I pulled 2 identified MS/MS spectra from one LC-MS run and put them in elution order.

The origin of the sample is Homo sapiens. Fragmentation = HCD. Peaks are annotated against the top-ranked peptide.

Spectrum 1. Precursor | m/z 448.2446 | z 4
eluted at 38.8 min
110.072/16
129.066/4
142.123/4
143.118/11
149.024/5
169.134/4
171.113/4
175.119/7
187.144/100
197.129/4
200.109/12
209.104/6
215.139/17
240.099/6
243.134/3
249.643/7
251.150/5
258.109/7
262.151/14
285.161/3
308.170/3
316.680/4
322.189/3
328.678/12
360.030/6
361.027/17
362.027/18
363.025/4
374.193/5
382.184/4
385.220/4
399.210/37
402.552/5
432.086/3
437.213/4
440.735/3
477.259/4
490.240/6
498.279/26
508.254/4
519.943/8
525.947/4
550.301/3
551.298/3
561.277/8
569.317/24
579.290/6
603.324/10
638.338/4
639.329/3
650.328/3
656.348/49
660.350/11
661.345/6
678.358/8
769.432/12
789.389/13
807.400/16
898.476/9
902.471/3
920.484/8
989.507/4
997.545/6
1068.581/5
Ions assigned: 175.119 (y1 +R), 262.151 (y2 +S), 399.210 (y3 +H), 200.109 (y3^2), 498.279 (y4 +V), 249.643 (y4^2), 569.317 (y5 +A), 285.161 (y5^2), 656.348 (y6 +S), 328.678 (y6^2), 769.432 (y7 +I), 385.220 (y7^2), 898.476 (y8 +E), 997.545 (y9 +V), 1068.581 (y10 +A), 603.324 (y11^2 +H), 402.552 (y11^3), 525.947 (y14^3 +EQL), 215.139 (b2 +TL), 382.184 (y3-17), 638.338 (y6-18), 440.735 (y8-18^2), 197.129 (b2-18), 187.144 (a2), 143.118 (int(AV-28)), 171.113 (int(AV)), 209.104 (int(HA)), 240.099 (int(EQ-18)), 243.134 (int(LE)), 251.150 (int(LH)), 258.109 (int(EQ)), 308.170 (int(HAV)), 322.189 (int(LHA)), 437.213 (int(HAVE)), 508.254 (int(EQLH)), 110.072 (Imm-H)
Candidate: TLEQLHAVEISAVHSR (99%)

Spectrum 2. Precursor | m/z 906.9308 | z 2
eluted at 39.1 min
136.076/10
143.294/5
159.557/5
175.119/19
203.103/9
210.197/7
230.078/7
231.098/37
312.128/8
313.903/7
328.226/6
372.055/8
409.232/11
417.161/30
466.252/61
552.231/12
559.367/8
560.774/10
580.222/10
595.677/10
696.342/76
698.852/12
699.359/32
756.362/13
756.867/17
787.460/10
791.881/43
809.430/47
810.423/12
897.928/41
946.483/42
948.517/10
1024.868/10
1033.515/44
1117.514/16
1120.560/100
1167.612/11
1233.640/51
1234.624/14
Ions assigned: 175.119 (y1 +R), 409.232 (y3 +PH), 466.252 (y4 +G), 696.342 (y6 +TE), 809.430 (y7 +L), 946.483 (y8 +H), 1033.515 (y9 +S), 1120.560 (y10 +S), 560.774 (y10^2), 1233.640 (y11 +L), 698.852 (y12^2 +Y), 756.362 (y13^2 +D), 791.881 (y14^2 +A), 231.098 (b2 +TE), 417.161 (b4 +AD), 580.222 (b5 +Y), 1117.514 (b10), 203.103 (a2), 552.231 (a5), 897.928 (precursor-18^2), 312.128 (int(SSH)), 136.076 (Imm-Y), 756.867 (y13^2 iso1)
Candidate: TEADYLSSHLTEGPHR (99%)